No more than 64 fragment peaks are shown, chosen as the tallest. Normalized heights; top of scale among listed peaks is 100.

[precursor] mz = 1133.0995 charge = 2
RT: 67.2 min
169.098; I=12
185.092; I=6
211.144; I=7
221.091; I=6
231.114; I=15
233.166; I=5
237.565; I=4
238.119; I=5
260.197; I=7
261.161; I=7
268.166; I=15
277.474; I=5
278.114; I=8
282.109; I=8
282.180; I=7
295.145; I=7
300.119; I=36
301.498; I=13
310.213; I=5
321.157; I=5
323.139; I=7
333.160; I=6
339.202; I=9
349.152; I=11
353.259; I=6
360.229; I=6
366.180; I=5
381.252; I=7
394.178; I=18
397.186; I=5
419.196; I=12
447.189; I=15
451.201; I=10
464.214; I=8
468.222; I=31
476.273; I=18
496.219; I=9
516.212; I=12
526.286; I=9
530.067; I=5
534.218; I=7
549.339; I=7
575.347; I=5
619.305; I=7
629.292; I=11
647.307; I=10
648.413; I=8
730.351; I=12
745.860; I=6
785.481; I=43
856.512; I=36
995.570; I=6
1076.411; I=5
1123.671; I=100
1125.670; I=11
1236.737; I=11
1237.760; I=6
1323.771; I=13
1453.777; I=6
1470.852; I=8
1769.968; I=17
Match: AGYGFPSDFSLPAVAPLVSELK
Match confidence: 99%
PTMs: none; Precursor error: +5.1 ppm; Matched intensity: 63%; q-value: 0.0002; Observed mass: 2264.184 Da
Annotated peaks: [(1123.67, "y11"), (785.48, "y7"), (300.12, "int(PSD)"), (856.51, "y8"), (468.22, "a5"), (476.27, "y4"), (1769.97, "y17"), (447.19, "int(FPSD)"), (268.17, "int(PAV)"), (1323.77, "y13"), (349.15, "b4"), (1236.74, "y12"), (647.31, "int(PSDFSL)"), (496.22, "b5"), (526.29, "int(PLVSE)"), (339.20, "int(PAVA)"), (278.11, "int(GYG)"), (1470.85, "y14"), (282.11, "int(PSD-18)"), (282.18, "int(LPA)"), (534.22, "int(PSDFS)"), (381.25, "int(LPAV)"), (260.20, "y2"), (549.34, "int(PAVAPL)"), (575.35, "y5"), (310.21, "int(PLV)"), (321.16, "a4")]

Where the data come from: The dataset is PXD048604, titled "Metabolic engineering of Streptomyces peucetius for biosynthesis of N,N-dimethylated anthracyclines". Material from Streptomyces peucetius subsp. caesius was analysed. Protease used: trypsin. Fragmentation: HCD; instrument: Q Exactive HF.